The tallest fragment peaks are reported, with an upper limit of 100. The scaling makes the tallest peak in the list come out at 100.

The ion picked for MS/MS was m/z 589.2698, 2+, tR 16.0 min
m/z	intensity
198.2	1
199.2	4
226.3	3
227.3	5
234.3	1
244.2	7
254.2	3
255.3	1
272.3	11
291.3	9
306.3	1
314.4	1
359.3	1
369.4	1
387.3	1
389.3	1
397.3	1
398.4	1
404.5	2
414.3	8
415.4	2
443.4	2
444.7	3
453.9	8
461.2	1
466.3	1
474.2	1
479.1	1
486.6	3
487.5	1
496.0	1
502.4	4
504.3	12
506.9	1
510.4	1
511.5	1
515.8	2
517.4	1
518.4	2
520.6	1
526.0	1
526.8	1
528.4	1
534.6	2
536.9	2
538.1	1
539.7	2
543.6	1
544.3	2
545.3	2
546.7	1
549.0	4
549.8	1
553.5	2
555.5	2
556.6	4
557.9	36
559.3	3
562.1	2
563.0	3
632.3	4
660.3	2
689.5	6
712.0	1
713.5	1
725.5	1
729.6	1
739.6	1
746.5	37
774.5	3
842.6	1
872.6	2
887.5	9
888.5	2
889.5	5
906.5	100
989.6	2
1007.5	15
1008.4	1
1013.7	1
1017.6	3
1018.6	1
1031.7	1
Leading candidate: (cam)-ITC(cam)GGNNIGSK
P(correct): 80%
Fragment matches: 906.5 is y9, 746.5 is y8, 1007.5 is y10, 504.3 is y10^2+, 272.3 is b2, 291.3 is y3, 887.5 is b8, 453.9 is y9^2+, 414.3 is b3-H2O, 244.2 is a2, 689.5 is y7, 889.5 is y9-NH3, 774.5 is b7, 254.2 is b2-H2O, 660.3 is b6, 989.6 is y10-H2O, 415.4 is b3-H2O isotope, 1008.4 is y10 isotope

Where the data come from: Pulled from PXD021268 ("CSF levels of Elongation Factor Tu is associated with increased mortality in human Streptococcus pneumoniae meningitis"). The sample originates from Homo sapiens. Sample conditions: material: cerebrospinal fluid; clinical group: pneumococcal meningitis; time: hospital admission, before antibiotics. The sample was digested using trypsin. The fragmentation method was CID, and the measurements were made on LTQ Orbitrap. The fragment scans are low resolution (about ±0.5 m/z).